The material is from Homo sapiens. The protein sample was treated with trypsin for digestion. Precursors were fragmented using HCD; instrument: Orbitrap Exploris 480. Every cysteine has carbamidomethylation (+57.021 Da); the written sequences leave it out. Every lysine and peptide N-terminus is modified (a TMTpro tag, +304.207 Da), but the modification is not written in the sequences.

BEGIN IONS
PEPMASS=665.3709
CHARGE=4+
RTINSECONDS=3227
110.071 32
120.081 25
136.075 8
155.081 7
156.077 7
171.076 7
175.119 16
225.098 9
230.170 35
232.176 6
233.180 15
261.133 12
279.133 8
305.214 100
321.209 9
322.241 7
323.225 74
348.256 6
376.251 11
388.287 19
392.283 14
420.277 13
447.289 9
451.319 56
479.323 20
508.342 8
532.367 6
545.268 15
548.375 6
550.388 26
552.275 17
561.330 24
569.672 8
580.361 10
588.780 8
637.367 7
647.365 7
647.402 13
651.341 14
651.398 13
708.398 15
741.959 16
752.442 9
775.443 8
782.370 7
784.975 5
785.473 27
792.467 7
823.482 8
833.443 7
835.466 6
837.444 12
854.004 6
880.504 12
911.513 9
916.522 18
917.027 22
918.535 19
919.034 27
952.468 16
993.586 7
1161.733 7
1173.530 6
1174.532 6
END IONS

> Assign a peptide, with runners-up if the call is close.
  AANFEN[Deamidated]HSGKLGATAEK (secure)

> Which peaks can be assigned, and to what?
451.32 (y1), 580.36 (y2), 651.40 (y3), 752.44 (y4), 823.48 (y5), 880.50 (y6), 993.59 (y7), 741.96 (y9++), 785.47 (y10++), 854.00 (y11++), 569.67 (y11+++), 911.51 (y12++), 376.25 (b1), 447.29 (b2), 561.33 (b3), 708.40 (b4), 837.44 (b5), 952.47 (b6), 545.27 (b7++), 588.78 (b8++), 833.44 (b10++), 348.26 (a1), 110.07 (H immonium), 120.08 (F immonium), 305.21 (intact tag)

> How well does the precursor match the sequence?
From the calculated m/z, 665.3721, an error of -1.9 ppm follows.

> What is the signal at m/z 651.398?
m/z 651.398 represents y3, namely the last 3 residues (AEK), charge 1+.